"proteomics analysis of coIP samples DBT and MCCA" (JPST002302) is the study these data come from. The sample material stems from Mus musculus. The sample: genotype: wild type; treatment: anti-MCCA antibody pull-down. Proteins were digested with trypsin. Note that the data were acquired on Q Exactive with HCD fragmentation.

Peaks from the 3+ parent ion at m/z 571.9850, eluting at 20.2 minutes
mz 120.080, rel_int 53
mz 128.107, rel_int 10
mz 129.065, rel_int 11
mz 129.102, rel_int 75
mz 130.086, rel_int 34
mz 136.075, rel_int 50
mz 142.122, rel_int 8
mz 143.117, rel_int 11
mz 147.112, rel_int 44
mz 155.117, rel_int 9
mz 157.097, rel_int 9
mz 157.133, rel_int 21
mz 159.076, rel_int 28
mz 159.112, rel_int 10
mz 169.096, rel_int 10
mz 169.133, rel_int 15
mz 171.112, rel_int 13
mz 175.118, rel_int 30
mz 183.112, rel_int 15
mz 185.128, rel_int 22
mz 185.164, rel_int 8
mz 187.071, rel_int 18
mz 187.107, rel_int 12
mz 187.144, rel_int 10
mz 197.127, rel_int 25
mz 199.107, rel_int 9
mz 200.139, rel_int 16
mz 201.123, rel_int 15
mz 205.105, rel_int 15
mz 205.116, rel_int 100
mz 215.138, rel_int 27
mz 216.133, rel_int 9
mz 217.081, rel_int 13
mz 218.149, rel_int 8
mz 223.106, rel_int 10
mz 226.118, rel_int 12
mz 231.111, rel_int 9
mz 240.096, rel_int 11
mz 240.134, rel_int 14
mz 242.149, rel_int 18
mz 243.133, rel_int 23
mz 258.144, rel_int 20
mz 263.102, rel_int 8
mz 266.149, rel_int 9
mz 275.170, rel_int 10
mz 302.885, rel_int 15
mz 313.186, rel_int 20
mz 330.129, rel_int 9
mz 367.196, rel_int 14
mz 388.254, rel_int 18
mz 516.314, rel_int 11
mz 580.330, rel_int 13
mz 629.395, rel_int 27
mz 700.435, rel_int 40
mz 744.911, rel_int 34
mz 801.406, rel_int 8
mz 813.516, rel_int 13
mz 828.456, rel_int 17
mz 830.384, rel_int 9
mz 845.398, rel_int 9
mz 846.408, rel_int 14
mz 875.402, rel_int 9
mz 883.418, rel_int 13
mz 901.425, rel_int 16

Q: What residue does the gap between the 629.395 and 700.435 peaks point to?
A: Here the gap is 71.040, a match for alanine (A) with its residue mass of 71.037.

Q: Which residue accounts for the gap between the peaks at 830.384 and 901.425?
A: They sit 71.041 apart, and that matches alanine (A) (residue mass 71.037).

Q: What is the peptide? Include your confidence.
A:
1) SKIEDEQALALQLQK	0.99

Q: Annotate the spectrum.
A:
mz,ion
129.102,y1-18
130.086,y1-17
147.112,y1
199.107,b2-17
216.133,b2
258.144,y2-17
275.170,y2
313.186,internal QAL
388.254,y3
516.314,y4
629.395,y5
700.435,y6
813.516,y7
830.384,b7
883.418,b8-18
901.425,b8

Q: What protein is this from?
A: Myosin-6 (Myh6, Q02566), residues 1094 to 1108.